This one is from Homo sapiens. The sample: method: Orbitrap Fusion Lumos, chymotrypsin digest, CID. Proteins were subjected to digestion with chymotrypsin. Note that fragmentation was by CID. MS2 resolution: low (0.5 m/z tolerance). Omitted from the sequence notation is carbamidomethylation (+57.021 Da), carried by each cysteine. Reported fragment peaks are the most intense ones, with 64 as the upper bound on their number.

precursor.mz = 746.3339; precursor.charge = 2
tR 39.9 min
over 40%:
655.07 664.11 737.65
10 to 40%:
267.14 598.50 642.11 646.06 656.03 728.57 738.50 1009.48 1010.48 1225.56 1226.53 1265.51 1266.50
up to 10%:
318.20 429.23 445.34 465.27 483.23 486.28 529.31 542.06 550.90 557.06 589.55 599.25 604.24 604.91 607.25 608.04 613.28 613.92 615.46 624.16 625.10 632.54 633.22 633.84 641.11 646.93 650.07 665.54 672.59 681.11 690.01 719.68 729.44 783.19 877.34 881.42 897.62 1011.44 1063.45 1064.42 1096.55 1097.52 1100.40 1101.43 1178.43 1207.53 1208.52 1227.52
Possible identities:
1) ILSDGEHEQSETF, almost certain
Mods: none | Precursor error: +0.5 ppm | Explained intensity: 58% | Bond coverage: 11 of 12 | Precursor neutral mass: 1490.653 Da
Ions assigned:
- y2, 267.14
- b4, 429.23
- y4-H2O, 465.27
- y4, 483.23
- b5, 486.28
- b11++, 613.28
- b6, 615.46
- y11++, 633.22
- b12++, 664.11
- y12++, 690.01
- precursor-H2O++, 737.65
- y7, 877.34
- b8, 881.42
- b9, 1009.48
- b9 isotope, 1010.48
- y9, 1063.45
- y9 isotope, 1064.42
- b10, 1096.55
- b10 isotope, 1097.52
- y10, 1178.43
- b11-H2O, 1207.53
- b11, 1225.56
- b11 isotope, 1226.53
- y11, 1265.51
- y11 isotope, 1266.50